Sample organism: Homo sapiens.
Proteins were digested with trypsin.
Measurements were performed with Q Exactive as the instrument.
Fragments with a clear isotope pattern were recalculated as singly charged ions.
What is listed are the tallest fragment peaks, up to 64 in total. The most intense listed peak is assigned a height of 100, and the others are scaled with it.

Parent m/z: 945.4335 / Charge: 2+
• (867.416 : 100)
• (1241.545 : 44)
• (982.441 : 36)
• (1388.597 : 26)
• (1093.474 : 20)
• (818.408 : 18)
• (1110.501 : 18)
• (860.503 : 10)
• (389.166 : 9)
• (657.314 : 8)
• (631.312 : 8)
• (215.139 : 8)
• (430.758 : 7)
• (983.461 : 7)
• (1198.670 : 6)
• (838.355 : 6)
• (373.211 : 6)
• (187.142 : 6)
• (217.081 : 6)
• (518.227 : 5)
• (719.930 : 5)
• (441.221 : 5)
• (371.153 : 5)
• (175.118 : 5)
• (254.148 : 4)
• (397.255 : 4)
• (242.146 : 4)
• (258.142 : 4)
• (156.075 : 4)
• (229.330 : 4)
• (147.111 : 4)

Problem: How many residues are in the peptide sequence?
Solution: A total of 16 residues.

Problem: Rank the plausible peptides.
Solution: LTGTEFMQDPDEEHLK
Chance of being right: 99%

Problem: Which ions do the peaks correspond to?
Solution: y7 867.416; y10 1241.545; y8 982.441; y11 1388.597; y9-NH3 1093.474; y9 1110.501; TGTE internal 389.166; b6-H2O 631.312; b2 215.139; y14²⁺ 838.355; b4 373.211; a2 187.142; b3-H2O 254.148; y3 397.255; y1 147.111

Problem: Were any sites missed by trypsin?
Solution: The peptide contains none.